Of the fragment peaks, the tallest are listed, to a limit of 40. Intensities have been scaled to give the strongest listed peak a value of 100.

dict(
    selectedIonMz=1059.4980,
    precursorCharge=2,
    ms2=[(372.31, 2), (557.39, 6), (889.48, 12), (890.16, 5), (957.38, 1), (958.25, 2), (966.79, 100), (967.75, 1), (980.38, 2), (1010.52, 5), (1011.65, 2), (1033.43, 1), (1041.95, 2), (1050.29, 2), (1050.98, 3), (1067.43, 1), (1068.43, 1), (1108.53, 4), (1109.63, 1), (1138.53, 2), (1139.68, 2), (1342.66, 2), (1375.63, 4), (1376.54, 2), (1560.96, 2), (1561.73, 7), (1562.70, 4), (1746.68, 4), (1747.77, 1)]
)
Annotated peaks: no ion series assigned
Possible identities: no confident match

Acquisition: The biological source of the sample is Homo sapiens. Sample details: strain: BT474; material: isolated integrin-associated adhesion complexes. Instrument | LTQ FT. Fragments were measured at unit resolution, so match them within 0.5 m/z.